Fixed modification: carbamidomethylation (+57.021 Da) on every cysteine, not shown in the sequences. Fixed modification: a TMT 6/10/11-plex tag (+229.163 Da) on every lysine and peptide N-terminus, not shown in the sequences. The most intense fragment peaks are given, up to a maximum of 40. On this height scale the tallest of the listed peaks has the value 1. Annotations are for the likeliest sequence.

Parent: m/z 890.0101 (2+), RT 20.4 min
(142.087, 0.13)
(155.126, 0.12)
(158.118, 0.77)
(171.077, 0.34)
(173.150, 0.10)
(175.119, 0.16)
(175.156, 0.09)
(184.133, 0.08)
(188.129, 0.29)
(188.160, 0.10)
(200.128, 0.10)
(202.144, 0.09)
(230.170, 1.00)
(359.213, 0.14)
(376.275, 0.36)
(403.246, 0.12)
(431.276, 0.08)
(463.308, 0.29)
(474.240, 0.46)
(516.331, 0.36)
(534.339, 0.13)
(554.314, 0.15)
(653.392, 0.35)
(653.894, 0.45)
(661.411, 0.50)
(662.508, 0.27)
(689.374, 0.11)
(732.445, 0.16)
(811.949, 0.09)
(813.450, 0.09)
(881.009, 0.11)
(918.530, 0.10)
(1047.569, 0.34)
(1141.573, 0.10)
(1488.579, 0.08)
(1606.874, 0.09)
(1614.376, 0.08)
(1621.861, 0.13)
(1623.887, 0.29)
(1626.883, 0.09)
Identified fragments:
* 376.275 = y(1) +K
* 463.308 = y(2) +S
* 661.411 = y(4) +PT
* 732.445 = y(5) +A
* 653.392 = y(8)(2+) +SKE
* 359.213 = b(1) +E
* 474.240 = b(2) +D
* 918.530 = b(4) +SK
* 1047.569 = b(5) +E
* 881.009 = precursor-H2O(2+)
* 230.170 = cleaved tag
* 653.894 = y(8)(2+)+i
Rank 1: EDSKEAPTSK
ID confidence: 99%
Precursor error: +1.5 ppm
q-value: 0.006
Taxon: Mus musculus
Measured neutral mass: 1778.006 Da
Order taken from the database: S3-K4, P7-T8

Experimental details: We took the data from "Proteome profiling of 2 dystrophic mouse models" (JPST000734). The specimen is from Mus musculus. Sample conditions: strain: C57BL/6 background; material: tibialis anterior muscle; health: mixed: healthy and Duchenne muscular dystrophy models; time: 16 weeks of age; multiplexed genotypes: wild type, mdx, mdx52 (3 mice each); fraction: IEF fraction 57. Protease used: trypsin. Note that the data were acquired on Q Exactive with HCD fragmentation.